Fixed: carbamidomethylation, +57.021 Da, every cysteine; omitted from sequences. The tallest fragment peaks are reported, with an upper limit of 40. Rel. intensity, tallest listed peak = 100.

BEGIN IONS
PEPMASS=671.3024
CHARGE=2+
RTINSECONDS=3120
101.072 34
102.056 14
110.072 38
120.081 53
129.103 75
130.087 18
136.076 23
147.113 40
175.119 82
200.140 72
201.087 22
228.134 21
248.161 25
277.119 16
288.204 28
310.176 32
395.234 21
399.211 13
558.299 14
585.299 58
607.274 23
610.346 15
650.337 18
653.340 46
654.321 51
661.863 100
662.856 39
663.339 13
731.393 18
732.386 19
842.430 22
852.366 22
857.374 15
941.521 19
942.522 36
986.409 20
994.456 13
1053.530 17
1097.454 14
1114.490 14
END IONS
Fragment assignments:
| m/z | ion |
|---|---|
| 147.113 | y1 |
| 852.366 | y8 |
| 994.456 | y10 |
| 201.087 | b2 |
| 129.103 | y1-H2O |
| 130.087 | y1-NH3 |
| 102.056 | imm E |
| 120.081 | imm F |
Peptide call: AEFAAPSTDAPDK + a sodium ion in place of a proton (+21.982 Da) (site open) [tentative]

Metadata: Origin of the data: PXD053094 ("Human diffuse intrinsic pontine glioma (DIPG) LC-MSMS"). Species of origin: Homo sapiens. The sample: material: anti-Flag immunoprecipitate from whole-cell lysate; extract: Flag affinity pull-down, SDS-PAGE gel bands. Peptides were generated by digestion with trypsin. The measurements used Q Exactive HF as the mass spectrometer and HCD for fragmentation.